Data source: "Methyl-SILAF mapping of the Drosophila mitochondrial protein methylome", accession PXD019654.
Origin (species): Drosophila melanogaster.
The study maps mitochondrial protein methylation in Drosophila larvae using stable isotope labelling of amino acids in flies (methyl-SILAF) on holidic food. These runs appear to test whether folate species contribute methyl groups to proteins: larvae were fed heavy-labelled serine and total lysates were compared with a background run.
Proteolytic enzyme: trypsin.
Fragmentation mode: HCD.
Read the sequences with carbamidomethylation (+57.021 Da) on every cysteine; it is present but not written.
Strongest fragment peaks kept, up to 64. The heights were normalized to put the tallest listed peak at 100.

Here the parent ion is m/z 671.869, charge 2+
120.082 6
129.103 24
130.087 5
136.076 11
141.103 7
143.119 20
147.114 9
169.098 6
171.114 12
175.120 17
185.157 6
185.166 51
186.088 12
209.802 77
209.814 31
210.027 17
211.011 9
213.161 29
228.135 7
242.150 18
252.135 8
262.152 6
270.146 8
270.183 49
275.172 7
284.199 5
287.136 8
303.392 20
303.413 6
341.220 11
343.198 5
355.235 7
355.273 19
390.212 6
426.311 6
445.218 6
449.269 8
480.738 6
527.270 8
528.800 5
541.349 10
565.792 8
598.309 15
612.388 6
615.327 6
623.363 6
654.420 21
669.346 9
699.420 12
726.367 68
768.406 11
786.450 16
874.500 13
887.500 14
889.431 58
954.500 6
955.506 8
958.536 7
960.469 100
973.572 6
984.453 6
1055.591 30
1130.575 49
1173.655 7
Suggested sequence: LVGIAYGAAHQSR, 99%
Formula: C59H95N19O17; Bond coverage: 12 of 12; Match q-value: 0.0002; Taxon: Drosophila melanogaster; Cleavage: one end was not made by the enzyme; Residues the ladder does not order: none
Peaks accounted for: {"960.47": "y9+", "726.37": "y7+", "889.43": "y8+", "185.17": "a2+", "270.18": "b3+", "1130.58": "y11+", "213.16": "b2+", "143.12": "int(GI-CO)", "242.15": "int(GIA)", "175.12": "y1+", "598.31": "y5+", "171.11": "int(GI)", "341.22": "int(VGIA)", "136.08": "imm. Y", "669.35": "y6+", "565.79": "y11++", "527.27": "y4+", "445.22": "y8++", "615.33": "y12++", "262.15": "y2+", "480.74": "y9++", "390.21": "y3+"}